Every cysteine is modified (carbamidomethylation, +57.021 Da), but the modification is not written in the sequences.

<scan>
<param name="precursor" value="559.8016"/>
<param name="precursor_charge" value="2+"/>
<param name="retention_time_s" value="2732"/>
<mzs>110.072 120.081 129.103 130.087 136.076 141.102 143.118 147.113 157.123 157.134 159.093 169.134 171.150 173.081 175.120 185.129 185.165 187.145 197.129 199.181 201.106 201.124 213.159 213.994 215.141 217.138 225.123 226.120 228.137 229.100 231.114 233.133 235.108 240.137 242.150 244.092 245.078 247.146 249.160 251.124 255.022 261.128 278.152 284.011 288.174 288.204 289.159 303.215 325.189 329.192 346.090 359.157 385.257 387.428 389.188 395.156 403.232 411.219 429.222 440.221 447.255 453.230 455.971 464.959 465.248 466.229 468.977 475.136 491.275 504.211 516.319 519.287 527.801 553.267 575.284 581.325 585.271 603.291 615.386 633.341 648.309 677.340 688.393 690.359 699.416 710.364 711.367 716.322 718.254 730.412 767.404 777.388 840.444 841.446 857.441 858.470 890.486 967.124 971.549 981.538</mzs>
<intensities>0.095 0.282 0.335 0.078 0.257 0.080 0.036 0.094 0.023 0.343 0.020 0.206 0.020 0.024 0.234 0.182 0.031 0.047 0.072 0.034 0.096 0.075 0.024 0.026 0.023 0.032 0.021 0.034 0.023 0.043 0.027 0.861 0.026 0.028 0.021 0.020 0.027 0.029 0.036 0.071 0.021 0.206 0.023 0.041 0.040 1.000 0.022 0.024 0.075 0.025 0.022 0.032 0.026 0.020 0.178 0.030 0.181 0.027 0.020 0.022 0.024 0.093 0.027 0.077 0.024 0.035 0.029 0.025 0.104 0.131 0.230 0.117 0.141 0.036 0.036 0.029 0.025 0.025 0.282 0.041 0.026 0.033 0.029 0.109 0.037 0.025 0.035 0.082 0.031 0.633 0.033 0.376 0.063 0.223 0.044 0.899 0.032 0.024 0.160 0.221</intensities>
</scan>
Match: M[+15.9949]LQDVIDLR
Confidence: 0.50
Also possible: M[+15.9949]LQDVLDLR (0.50)
The sequence fits with Ile and with Leu.
Ions assigned, assuming the first: 175.120 [y1], 288.204 [y2], 403.232 [y3], 516.319 [y4], 615.386 [y5], 730.412 [y6], 858.470 [y7], 971.549 [y8], 261.128 [b2], 389.188 [b3], 504.211 [b4], 603.291 [b5], 841.446 [y7-NH3], 197.129 [b2-CH4SO], 325.189 [b3-CH4SO], 585.271 [b5-H2O], 233.133 [a2], 575.284 [a5], 527.801 [parent-CH4SO^2], 185.165 [internal VI-CO], 213.159 [internal VI], 242.150 [internal LQ], 244.092 [internal QD]

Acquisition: The analysed material came from Homo sapiens. Fragmented using HCD.